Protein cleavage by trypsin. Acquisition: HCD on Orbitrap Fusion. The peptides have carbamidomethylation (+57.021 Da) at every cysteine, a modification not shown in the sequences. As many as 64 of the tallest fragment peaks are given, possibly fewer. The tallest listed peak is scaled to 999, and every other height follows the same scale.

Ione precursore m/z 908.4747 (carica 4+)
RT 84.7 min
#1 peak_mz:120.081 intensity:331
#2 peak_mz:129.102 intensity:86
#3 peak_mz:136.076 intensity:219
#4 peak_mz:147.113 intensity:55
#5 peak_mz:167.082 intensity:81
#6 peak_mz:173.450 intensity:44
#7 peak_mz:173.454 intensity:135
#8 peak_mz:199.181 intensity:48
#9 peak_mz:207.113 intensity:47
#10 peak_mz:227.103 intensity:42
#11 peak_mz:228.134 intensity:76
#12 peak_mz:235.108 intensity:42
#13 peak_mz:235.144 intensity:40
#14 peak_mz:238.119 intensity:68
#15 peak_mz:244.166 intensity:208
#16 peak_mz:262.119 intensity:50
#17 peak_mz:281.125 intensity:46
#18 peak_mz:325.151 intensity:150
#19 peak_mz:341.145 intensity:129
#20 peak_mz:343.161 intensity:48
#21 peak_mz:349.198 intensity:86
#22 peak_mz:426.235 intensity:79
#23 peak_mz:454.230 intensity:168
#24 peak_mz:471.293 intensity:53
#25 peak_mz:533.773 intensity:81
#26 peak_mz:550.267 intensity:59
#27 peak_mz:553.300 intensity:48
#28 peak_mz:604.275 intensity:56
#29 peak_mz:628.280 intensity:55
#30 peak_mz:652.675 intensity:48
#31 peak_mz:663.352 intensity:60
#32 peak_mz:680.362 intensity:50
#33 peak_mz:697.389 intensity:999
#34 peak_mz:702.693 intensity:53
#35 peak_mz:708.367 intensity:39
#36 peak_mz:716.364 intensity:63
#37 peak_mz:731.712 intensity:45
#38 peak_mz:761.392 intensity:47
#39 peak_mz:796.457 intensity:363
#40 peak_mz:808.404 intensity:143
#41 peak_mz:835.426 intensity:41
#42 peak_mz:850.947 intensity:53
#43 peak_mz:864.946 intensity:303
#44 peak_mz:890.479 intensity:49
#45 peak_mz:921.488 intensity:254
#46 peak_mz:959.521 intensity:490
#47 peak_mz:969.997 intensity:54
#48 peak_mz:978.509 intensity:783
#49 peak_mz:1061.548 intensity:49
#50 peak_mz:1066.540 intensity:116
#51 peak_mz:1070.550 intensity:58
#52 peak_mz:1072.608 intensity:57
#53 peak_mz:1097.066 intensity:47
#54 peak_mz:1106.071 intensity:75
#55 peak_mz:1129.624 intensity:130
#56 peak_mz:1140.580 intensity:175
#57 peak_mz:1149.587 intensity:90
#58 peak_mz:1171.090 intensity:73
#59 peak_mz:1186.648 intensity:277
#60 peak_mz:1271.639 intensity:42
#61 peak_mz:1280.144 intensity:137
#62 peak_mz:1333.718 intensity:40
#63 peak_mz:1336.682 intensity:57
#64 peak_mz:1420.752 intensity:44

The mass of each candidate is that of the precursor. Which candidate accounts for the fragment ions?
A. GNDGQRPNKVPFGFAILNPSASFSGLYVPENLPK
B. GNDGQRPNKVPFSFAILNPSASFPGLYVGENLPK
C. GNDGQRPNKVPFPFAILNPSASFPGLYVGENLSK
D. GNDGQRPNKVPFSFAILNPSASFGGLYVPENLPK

Answer: D

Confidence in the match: 99%
Peak labels:
ion	m/z
y1	147.11
y2	244.17
y4	471.29
y6	697.39
y6²⁺	349.20
y7	796.46
y8	959.52
y9	1072.61
y10	1129.62
y11	1186.65
y12	1333.72
y13	1420.75
b6	628.28
b10	1066.54
b10²⁺	533.77
b15²⁺	808.40
b16²⁺	864.95
b17²⁺	921.49
b18²⁺	978.51
b18³⁺	652.68
b20²⁺	1070.55
b21²⁺	1106.07
b22²⁺	1149.59
b25²⁺	1280.14
b26²⁺	1336.68
y1-H2O	129.10
y6-NH3	680.36
b18-NH3²⁺	970.00
b20-H2O²⁺	1061.55
b21-H2O²⁺	1097.07
b22-H2O²⁺	1140.58
b25-NH3²⁺	1271.64
FS-CO internal	207.11
PE internal	227.10
LN internal	228.13
FS internal	235.11
FGG internal	262.12
PEN internal	341.15
PSAS internal	343.16
PENL internal	454.23
PFSFA internal	550.27
PFSFAI internal	663.35
immonium F	120.08
immonium Y	136.08